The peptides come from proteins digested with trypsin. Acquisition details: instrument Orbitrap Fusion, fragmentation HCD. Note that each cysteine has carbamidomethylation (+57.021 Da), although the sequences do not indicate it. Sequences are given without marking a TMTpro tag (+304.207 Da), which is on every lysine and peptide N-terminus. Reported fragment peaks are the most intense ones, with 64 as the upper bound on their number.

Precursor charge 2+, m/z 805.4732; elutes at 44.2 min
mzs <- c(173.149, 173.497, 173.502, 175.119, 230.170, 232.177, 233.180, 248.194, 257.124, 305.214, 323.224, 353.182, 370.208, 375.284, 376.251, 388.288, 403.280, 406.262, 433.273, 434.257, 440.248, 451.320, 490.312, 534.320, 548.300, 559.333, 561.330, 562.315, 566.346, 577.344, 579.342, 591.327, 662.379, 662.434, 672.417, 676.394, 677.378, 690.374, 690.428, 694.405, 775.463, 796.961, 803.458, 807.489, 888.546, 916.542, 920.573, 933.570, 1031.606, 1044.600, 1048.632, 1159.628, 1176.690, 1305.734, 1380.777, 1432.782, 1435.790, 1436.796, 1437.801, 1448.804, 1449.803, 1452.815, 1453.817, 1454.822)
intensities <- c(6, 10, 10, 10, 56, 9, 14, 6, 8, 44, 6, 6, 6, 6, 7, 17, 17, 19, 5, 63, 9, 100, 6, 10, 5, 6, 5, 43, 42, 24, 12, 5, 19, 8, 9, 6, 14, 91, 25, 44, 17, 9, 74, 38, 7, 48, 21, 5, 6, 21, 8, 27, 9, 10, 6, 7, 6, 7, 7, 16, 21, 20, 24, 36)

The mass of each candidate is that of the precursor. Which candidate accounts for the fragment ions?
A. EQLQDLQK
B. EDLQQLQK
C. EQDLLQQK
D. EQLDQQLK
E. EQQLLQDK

The answer is EQQLLQDK, option E. Compare the matched b and y ions: 8 for A, 5 for B, 6 for C, 6 for D and 14 for E.

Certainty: firm, 99%
Marked peaks: int. QQ at 257.124, tag ion at 305.214, int. QQL at 370.208, a1 at 406.262, b1 at 434.257, y1 at 451.320, a2 at 534.320, b2 at 562.315, y2 at 566.346, a3 at 662.379, y3-H2O at 676.394, y3-NH3 at 677.378, b3 at 690.374, y3 at 694.405, a4 at 775.463, prec-NH3++ at 796.961, b4 at 803.458, y4 at 807.489, a5 at 888.546, b5 at 916.542, y5 at 920.573, y6-NH3 at 1031.606, b6 at 1044.600, y6 at 1048.632, b7 at 1159.628, y7 at 1176.690